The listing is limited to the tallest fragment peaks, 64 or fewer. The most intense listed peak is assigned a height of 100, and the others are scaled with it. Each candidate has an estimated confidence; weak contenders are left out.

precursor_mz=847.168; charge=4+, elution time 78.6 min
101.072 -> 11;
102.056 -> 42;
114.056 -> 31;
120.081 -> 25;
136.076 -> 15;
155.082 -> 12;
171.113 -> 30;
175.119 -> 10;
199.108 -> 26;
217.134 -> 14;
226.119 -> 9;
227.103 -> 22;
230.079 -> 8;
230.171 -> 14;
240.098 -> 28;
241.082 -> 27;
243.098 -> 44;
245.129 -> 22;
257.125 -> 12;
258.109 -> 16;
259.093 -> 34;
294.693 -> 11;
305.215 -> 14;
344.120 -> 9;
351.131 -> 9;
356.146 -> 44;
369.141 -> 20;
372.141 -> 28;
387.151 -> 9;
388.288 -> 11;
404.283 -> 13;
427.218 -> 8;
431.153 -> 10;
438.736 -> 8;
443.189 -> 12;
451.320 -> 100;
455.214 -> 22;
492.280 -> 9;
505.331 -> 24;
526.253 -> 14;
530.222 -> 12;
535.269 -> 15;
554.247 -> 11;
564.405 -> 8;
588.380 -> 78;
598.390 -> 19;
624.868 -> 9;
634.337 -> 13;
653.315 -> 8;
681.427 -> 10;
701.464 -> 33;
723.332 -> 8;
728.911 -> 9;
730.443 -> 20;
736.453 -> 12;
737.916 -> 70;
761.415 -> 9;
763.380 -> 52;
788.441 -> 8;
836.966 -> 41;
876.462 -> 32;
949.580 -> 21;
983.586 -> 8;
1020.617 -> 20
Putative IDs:
* [+42.0106]-AEEQQNSDQSNGGNVIPTPEEVATFLHK[+304.2071] (probable, 90%)
Formula: C138[13C]7H226N38[15N]2O53
Interpreted peaks:
101.072 -> 11 imm Q;
102.056 -> 42 imm E;
114.056 -> 31 b1;
120.081 -> 25 imm F;
136.076 -> 15 unassigned;
155.082 -> 12 unassigned;
171.113 -> 30 unassigned;
175.119 -> 10 unassigned;
199.108 -> 26 unassigned;
217.134 -> 14 unassigned;
226.119 -> 9 unassigned;
227.103 -> 22 unassigned;
230.079 -> 8 unassigned;
230.171 -> 14 unassigned;
240.098 -> 28 unassigned;
241.082 -> 27 unassigned;
243.098 -> 44 b2;
245.129 -> 22 unassigned;
257.125 -> 12 unassigned;
258.109 -> 16 unassigned;
259.093 -> 34 unassigned;
294.693 -> 11 y2 2+;
305.215 -> 14 intact tag;
344.120 -> 9 unassigned;
351.131 -> 9 unassigned;
356.146 -> 44 internal PEE;
369.141 -> 20 internal EEQ-H2O;
372.141 -> 28 b3;
387.151 -> 9 internal EEQ;
388.288 -> 11 unassigned;
404.283 -> 13 unassigned;
427.218 -> 8 unassigned;
431.153 -> 10 unassigned;
438.736 -> 8 unassigned;
443.189 -> 12 unassigned;
451.320 -> 100 y1;
455.214 -> 22 internal PEEV;
492.280 -> 9 y10 3+;
505.331 -> 24 unassigned;
526.253 -> 14 internal PEEVA;
530.222 -> 12 unassigned;
535.269 -> 15 unassigned;
554.247 -> 11 internal PTPEE;
564.405 -> 8 unassigned;
588.380 -> 78 y2;
598.390 -> 19 unassigned;
624.868 -> 9 y8 2+;
634.337 -> 13 unassigned;
653.315 -> 8 internal PTPEEV;
681.427 -> 10 unassigned;
701.464 -> 33 y3;
723.332 -> 8 unassigned;
728.911 -> 9 y10-H2O 2+;
730.443 -> 20 unassigned;
736.453 -> 12 unassigned;
737.916 -> 70 y10 2+;
761.415 -> 9 unassigned;
763.380 -> 52 unassigned;
788.441 -> 8 y11 2+;
836.966 -> 41 y12 2+;
876.462 -> 32 unassigned;
949.580 -> 21 y5;
983.586 -> 8 unassigned;
1020.617 -> 20 y6

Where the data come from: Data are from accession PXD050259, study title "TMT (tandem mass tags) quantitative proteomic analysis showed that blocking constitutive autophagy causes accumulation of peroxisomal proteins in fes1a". In terms of species, the sample is from Arabidopsis thaliana. Conditions of this sample: material: seedlings; medium: MS solid medium. The protein sample was treated with trypsin for digestion. The mass spectrometer used was Q Exactive HF, with HCD as the fragmentation method.